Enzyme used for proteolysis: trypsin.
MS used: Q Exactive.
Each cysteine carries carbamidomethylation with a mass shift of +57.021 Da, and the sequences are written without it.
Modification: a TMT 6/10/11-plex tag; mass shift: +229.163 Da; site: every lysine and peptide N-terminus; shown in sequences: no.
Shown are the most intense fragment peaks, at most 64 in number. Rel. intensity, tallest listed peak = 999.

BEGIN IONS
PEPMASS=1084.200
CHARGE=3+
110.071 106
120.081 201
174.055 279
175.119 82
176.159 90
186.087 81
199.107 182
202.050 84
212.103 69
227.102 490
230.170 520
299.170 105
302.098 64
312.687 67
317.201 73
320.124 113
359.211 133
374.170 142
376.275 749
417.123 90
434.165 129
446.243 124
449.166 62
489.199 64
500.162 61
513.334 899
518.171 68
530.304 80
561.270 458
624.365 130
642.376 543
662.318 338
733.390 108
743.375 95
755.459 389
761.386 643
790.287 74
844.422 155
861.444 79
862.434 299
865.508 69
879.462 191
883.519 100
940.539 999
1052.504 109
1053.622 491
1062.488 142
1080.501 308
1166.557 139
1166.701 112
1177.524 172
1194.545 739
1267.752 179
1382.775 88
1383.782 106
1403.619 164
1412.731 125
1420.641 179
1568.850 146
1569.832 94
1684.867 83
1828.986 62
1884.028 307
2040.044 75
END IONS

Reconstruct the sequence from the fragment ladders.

For the precursor at m/z 1084.200 in charge state 3+, the neutral mass is 3249.578 Da.

The y series goes from the C-terminus, and its starting value is water plus a proton (19.018):
y1 376.275: +357.257 = K(+229.16)
y2 513.334: +137.059 = H
y3 642.376: +129.042 = E
y4 755.459: +113.083 = L/I
y5 883.519: +128.060 = Q
y6 940.539: +57.020 = G
y7 1053.622: +113.083 = L/I
y8 1166.701: +113.079 = L/I
y9 1267.752: +101.051 = T
y10 1382.775: +115.023 = D
y ion 1568.850: +186.075 = a gap that fits W, or A + D, or E + G (order open)
From the end of the y ladder to the whole peptide (MH+): 1681.74 = a stretch of undetermined residues

b-ion series, N-terminus onward, starting at 1.007 (a proton):
b1 317.201: +316.194 = S with the terminal +229.16
b2 446.243: +129.042 = E
b3 561.270: +115.027 = D
b4 662.318: +101.048 = T
b5 761.386: +99.068 = V
b6 862.434: +101.048 = T
b ion 1080.501: +218.067 = a gap that fits A + M(+15.99), or M + S (order open)
b ion 1194.545: +114.044 = N
b ion 1420.641: +226.096 = a gap that fits E + P (order open)

The complement of y 1568.850 lies 262.10 from b 1420.641: a gap that fits D + F (order open)

These singly charged ions give only part of the sequence: SEDTVT[218.067 Da]N[226.096 Da][262.10 Da][186.075 Da]DTLLGQLEHK. I and L are not distinguished.

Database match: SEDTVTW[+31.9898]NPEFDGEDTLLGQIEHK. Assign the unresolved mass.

218.067 = W[+31.9898] (calculated 218.069)
226.096 = PE (calculated 226.095)
262.10 = FD (calculated 262.095)
186.075 = GE (calculated 186.064)
The peptide's calculated mass is 3249.572 Da.

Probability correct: 90%
Labelled peaks: 110.07: imm H, 120.08: imm F, 186.09: int GQ, 199.11: int PE-CO, 212.10: int NP, 227.10: int PE, 230.17: whole tag, 299.17: int LGQ, 302.10: int DGE, 312.69: y3-H2O++, 317.20: b1+, 320.12: int TW[+31.9898], 374.17: int PEF, 376.28: y1+, 417.12: int DGED, 434.17: int TW[+31.9898]N, 446.24: b2+, 449.17: int EFDG, 489.20: int PEFD, 513.33: y2+, 561.27: b3+, 624.37: y3-H2O+, 642.38: y3+, 662.32: b4+, 733.39: a5+, 743.38: b5-H2O+, 755.46: y4+, 761.39: b5+, 844.42: b6-H2O+, 862.43: b6+, 865.51: y5-H2O+, 883.52: y5+, 940.54: y6+, 1052.50: a7+, 1053.62: y7+, 1062.49: b7-H2O+, 1080.50: b7+, 1166.56: a8+, 1166.70: y8+, 1177.52: b8-NH3+, 1194.55: b8+, 1267.75: y9+, 1382.78: y10+, 1383.78: y10+ isotope, 1403.62: b10-NH3+, 1420.64: b10+, 1568.85: y12+